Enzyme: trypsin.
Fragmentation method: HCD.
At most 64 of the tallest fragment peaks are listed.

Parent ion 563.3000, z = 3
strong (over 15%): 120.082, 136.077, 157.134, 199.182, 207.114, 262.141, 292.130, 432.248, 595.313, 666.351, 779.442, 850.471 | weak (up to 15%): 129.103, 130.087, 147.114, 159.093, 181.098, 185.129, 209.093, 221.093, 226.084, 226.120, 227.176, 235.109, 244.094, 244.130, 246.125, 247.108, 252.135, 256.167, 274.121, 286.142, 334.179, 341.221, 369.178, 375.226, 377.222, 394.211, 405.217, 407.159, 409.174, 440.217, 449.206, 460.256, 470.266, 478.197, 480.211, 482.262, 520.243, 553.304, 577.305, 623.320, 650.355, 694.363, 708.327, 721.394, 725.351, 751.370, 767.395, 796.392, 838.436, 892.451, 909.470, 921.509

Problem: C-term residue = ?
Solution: K (lysine).

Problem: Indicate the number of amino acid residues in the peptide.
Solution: A total of 16 residues.

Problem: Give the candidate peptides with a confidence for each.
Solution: (+42.01)-VINEPTAAALAYGLDK [90%]

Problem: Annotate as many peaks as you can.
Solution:
147.114,y1
262.141,y2
375.226,y3
432.248,y4
666.351,y6
779.442,y7
850.471,y8
921.509,y9
595.313,b5
767.395,b7
838.436,b8
909.470,b9
129.103,y1-H2O
130.087,y1-NH3
244.130,y2-H2O
577.305,b5-H2O
892.451,b9-NH3
227.176,a2
341.221,a3
157.134,int AL-CO
185.129,int AL
207.114,int AY-CO
221.093,int YG
226.084,int NE-H2O
235.109,int AY
244.094,int NE
256.167,int AAL
286.142,int GLD
292.130,int AYG
334.179,int YGL
405.217,int LAYG
449.206,int YGLD
136.077,immonium Y

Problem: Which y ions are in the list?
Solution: y1, y2, y3, y4, y6, y7, y8 and y9.